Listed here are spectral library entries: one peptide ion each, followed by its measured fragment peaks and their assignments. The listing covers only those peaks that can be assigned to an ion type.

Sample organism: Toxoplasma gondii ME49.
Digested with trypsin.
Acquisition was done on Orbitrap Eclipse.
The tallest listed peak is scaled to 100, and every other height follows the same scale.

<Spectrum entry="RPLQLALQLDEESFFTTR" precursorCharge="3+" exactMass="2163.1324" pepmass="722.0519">
<peak_mz>120.08 175.12 276.17 340.22 377.22 495.30 524.28 608.39 671.36 679.43 758.38 792.51 887.43 920.57 1016.48 1131.50 1148.68 1244.59</peak_mz>
<ab>51 25 17 34 24 20 46 28 33 100 69 67 35 94 45 85 20 55</ab>
<label>"imm. F" "y1" "y2" "b6^2" "y3" "b4" "y4" "b5" "y5" "b6" "y6" "b7" "y7" "b8" "y8" "y9" "b10" "y10"</label>
</Spectrum>
Estimated confidence: firm

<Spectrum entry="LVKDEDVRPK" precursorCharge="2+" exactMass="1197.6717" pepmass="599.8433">
<peak_mz>86.10 129.10 147.11 185.16 213.16 228.17 244.13 244.17 373.17 400.27 456.28 484.76 485.25 488.20 493.77 499.34 543.30 590.84 591.34 614.36 700.35 743.40 840.42 858.43 986.53 1085.60</peak_mz>
<ab>5 42 2 34 11 6 3 8 3 7 5 6 14 6 100 38 27 7 8 11 9 31 3 87 64 5</ab>
<label>"imm. L/I" "y1-H2O" "y1" "a2" "b2" "int(VK)" "int(KD)" "y2" "int(KDE)" "y3" "b4" "y8-H2O^2" "y8-NH3^2" "int(KDED)" "y8^2" "y4" "y9^2" "precursor-H2O^2" "precursor-H2O^2 iso1" "y5" "b6" "y6" "y7-H2O" "y7" "y8" "y9"</label>
</Spectrum>
Estimated confidence: firm

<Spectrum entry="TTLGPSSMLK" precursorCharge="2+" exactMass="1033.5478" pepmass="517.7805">
<peak_mz>84.08 86.10 129.10 130.09 147.11 175.11 185.09 203.10 260.20 331.68 662.35 719.37 832.46 933.50</peak_mz>
<ab>9 100 25 28 15 16 16 19 4 9 23 60 53 5</ab>
<label>"imm. K-NH3" "imm. L/I" "y1-H2O" "y1-NH3" "y1" "a2" "b2-H2O" "b2" "y2" "y6^2" "y6" "y7" "y8" "y9"</label>
</Spectrum>
Estimated confidence: firm

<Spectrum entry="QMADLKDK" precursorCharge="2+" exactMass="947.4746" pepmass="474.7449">
<peak_mz>84.04 84.08 86.10 101.07 129.10 130.09 147.11 159.08 187.07 232.11 242.10 242.19 243.08 244.13 262.14 313.13 314.12 345.20 357.21 372.22 390.24 392.69 428.16 429.14 465.74 466.23 503.32 541.25 618.35 669.34 671.37 689.38 784.37 785.35 802.37 820.43</peak_mz>
<ab>17 36 21 11 86 26 33 22 25 12 15 10 14 12 45 7 14 16 9 8 23 7 46 16 100 59 47 7 36 11 7 71 9 9 11 15</ab>
<label>"imm. Q-NH3" "imm. K-NH3" "imm. L/I" "a1" "y1-H2O" "y1-NH3" "y1" "int(AD-CO)" "int(AD)" "a2" "b2-H2O" "int(LK)" "b2-NH3" "y2-H2O" "y2" "b3-H2O" "b3-NH3" "y6^2" "int(DLK)" "y3-H2O" "y3" "b7-H2O^2" "b4-H2O" "b4-NH3" "precursor-H2O^2" "precursor-NH3^2" "y4" "b5-H2O" "y5" "b6-H2O" "y6-H2O" "y6" "b7-H2O" "b7-NH3" "b7" "y7"</label>
</Spectrum>
Estimated confidence: firm

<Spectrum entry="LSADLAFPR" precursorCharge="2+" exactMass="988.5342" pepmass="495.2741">
<peak_mz>86.10 112.09 120.08 131.08 157.13 158.09 159.07 173.13 175.12 183.11 185.13 201.12 229.12 244.17 254.15 255.14 272.17 274.10 300.15 359.19 369.17 371.19 387.19 402.21 419.24 490.28 603.36 789.42 858.45 876.46</peak_mz>
<ab>98 2 16 6 2 3 6 47 13 20 2 31 4 3 12 21 22 15 7 3 4 4 10 6 28 57 70 95 10 100</ab>
<label>"imm. L/I" "imm. R-NH3" "imm. F" "int(SA-CO)" "int(LA-CO)" "y1-NH3" "int(SA)" "a2" "y1" "b2-H2O" "int(LA)" "b2" "int(DL)" "a3" "b3-H2O" "y2-NH3" "y2" "int(SAD)" "int(ADL)" "a4" "b4-H2O" "int(ADLA)" "b4" "y3-NH3" "y3" "y4" "y5" "y7" "y8-H2O" "y8"</label>
</Spectrum>
Estimated confidence: firm

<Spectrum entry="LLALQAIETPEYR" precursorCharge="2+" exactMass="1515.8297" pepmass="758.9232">
<peak_mz>101.07 136.08 157.13 172.11 175.12 185.13 199.18 200.10 227.18 242.15 298.21 313.19 338.18 383.30 384.22 411.30 426.27 539.36 544.78 547.25 564.28 610.39 648.30 665.33 776.36 794.37 907.45 978.49 1088.54 1089.53 1106.55 1219.63 1290.67</peak_mz>
<ab>6 5 13 4 10 17 41 5 80 19 100 33 27 14 10 10 13 4 4 8 34 10 4 46 7 66 61 81 4 25 49 14 14</ab>
<label>"imm. Q" "imm. Y" "int(LA-CO)" "int(QA-CO)" "y1" "int(LA)" "a2" "int(QA)" "b2" "int(LQ)" "b3" "int(ALQ)" "y2" "a4" "int(ALQA)" "b4" "int(LALQ)" "b5" "y9-H2O^2" "y4-NH3" "y4" "b6" "y5-NH3" "y5" "y6-H2O" "y6" "y7" "y8" "y9-H2O" "y9-NH3" "y9" "y10" "y11"</label>
</Spectrum>
Estimated confidence: firm